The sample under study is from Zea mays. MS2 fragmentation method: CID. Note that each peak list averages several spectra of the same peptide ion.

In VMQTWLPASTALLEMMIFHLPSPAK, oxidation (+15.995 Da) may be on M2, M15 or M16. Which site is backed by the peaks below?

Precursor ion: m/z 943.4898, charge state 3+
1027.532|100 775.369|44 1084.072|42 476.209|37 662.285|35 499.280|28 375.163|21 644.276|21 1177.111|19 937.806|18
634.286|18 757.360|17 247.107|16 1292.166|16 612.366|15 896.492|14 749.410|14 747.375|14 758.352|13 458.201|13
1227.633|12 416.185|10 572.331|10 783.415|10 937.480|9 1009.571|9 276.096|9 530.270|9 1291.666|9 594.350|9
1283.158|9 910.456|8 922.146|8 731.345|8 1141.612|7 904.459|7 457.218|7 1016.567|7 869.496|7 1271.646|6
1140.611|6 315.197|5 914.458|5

Supporting ion data: b6 at 775.369, y19 2+ at 1027.532 and y20 2+ at 1084.072. Fit: M2, not M15. Modification at M2 explains b6 at 775.369, y19 2+ at 1027.532 and y20 2+ at 1084.072; modification at M16 does not. The residue carrying it is M2: VM(+15.99)QTWLPASTALLEMMIFHLPSPAK.

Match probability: 99%
Ions assigned: 247.107 = b2, 276.096 = int M(+15.99)Q, 315.197 = y3, 375.163 = b3, 416.185 = int QTW, 458.201 = b4-H2O, 476.209 = b4, 499.280 = y5, 594.350 = y6-H2O, 612.366 = y6, 634.286 = a5, 644.276 = b5-H2O, 662.285 = b5, 747.375 = a6, 749.410 = y7, 757.360 = b6-H2O, 758.352 = b6-NH3, 775.369 = b6, 896.492 = y8, 910.456 = y24 3+, 922.146 = precursor-CH4SO 3+, 937.480 = precursor-H2O 3+, 937.806 = precursor-NH3 3+, 1009.571 = y9, 1027.532 = y19 2+, 1084.072 = y20 2+, 1140.611 = y10, 1141.612 = y10 isotope, 1177.111 = y21 2+, 1227.633 = y22 2+, 1271.646 = y11, 1283.158 = y23-NH3 2+, 1291.666 = y23 2+, 1292.166 = y23 2+ isotope